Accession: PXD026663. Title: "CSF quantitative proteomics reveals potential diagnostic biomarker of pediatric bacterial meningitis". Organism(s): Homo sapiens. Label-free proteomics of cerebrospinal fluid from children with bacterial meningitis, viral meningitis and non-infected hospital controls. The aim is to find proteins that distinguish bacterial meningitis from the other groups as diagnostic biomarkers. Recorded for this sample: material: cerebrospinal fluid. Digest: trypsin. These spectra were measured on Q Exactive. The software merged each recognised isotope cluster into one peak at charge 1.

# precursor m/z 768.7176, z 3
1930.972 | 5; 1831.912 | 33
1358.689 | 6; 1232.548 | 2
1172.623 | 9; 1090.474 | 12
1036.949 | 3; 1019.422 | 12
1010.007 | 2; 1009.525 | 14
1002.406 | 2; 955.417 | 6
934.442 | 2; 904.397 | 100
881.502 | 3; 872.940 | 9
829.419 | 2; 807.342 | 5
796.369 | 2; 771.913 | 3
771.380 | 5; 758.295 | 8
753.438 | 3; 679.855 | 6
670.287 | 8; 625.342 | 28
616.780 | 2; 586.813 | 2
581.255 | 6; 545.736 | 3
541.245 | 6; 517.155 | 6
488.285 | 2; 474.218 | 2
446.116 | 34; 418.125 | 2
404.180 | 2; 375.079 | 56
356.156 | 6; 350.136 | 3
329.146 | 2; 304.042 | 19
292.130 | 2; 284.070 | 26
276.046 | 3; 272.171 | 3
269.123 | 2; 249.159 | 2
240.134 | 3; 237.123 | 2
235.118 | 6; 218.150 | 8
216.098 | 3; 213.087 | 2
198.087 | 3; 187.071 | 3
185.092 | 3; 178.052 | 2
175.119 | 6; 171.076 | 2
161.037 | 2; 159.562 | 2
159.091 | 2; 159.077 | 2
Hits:
* ASQSVSSN(deam)LAWYQQKPGQAPR, 0.98
PTMs: deamidation on N8
Formula: C100H154N30O33
Calculated mass: 2303.1295 Da
Matched intensity: 27%
Backbone bonds with an ion: 14 of 20
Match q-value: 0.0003
Residues the ladder does not order: A1-S2, L9-A10, Y12-Q13, P16-A19
Fragment assignments:
1930.972 | 5 [y17]; 1831.912 | 33 [y16]
1358.689 | 6 [y11]; 1232.548 | 2 [?]
1172.623 | 9 [y10]; 1090.474 | 12 [?]
1036.949 | 3 [?]; 1019.422 | 12 [?]
1010.007 | 2 [?]; 1009.525 | 14 [y18(2+)]
1002.406 | 2 [?]; 955.417 | 6 [?]
934.442 | 2 [?]; 904.397 | 100 [?]
881.502 | 3 [y8]; 872.940 | 9 [y15(2+)]
829.419 | 2 [y14(2+)]; 807.342 | 5 [?]
796.369 | 2 [?]; 771.913 | 3 [y13(2+)]
771.380 | 5 [?]; 758.295 | 8 [?]
753.438 | 3 [y7]; 679.855 | 6 [y11(2+)]
670.287 | 8 [?]; 625.342 | 28 [y6]
616.780 | 2 [?]; 586.813 | 2 [y10(2+)]
581.255 | 6 [?]; 545.736 | 3 [?]
541.245 | 6 [?]; 517.155 | 6 [?]
488.285 | 2 [?]; 474.218 | 2 [?]
446.116 | 34 [?]; 418.125 | 2 [?]
404.180 | 2 [?]; 375.079 | 56 [?]
356.156 | 6 [b4-H2O]; 350.136 | 3 [?]
329.146 | 2 [?]; 304.042 | 19 [?]
292.130 | 2 [?]; 284.070 | 26 [?]
276.046 | 3 [?]; 272.171 | 3 [y2]
269.123 | 2 [b3-H2O]; 249.159 | 2 [?]
240.134 | 3 [?]; 237.123 | 2 [?]
235.118 | 6 [?]; 218.150 | 8 [?]
216.098 | 3 [?]; 213.087 | 2 [?]
198.087 | 3 [?]; 187.071 | 3 [?]
185.092 | 3 [?]; 178.052 | 2 [?]
175.119 | 6 [y1]; 171.076 | 2 [?]
161.037 | 2 [?]; 159.562 | 2 [?]
159.091 | 2 [imm W]; 159.077 | 2 [b2]